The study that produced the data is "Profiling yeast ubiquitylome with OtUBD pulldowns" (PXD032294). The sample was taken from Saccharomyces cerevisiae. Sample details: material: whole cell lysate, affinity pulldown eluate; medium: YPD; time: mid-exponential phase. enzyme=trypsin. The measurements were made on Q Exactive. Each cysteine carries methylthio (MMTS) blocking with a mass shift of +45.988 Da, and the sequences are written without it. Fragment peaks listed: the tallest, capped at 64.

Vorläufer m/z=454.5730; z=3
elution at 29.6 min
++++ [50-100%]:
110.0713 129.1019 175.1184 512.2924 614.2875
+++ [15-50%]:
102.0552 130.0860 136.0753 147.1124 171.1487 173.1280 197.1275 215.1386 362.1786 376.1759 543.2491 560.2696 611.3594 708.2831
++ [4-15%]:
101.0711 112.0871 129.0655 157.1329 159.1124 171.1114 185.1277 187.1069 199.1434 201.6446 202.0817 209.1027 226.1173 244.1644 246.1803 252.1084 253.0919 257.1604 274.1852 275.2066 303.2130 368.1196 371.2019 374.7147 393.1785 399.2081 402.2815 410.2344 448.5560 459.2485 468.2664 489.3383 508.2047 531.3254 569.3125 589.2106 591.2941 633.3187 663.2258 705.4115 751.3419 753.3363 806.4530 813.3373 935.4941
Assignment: RVN(+0.98)GDAHVISHR (probable)
PTMs: deamidation on N3; Mass error: +0.9 ppm; Share of listed intensity explained: 36%; Organism: Saccharomyces cerevisiae; Observed mass: 1360.697 Da; Stretches of unproven order: R1-N3, G4-D5, S10-H11
Fragment ions: y1+ at 175.1184, y3+ at 399.2081, y4+ at 512.2924, y5+ at 611.3594, y6++ at 374.7147, y7++ at 410.2344, b3+ at 371.2019, b5+ at 543.2491, b6+ at 614.2875, b7+ at 751.3419, b7++ at 376.1759, H immonium at 110.0713, R-NH3 immonium at 112.0871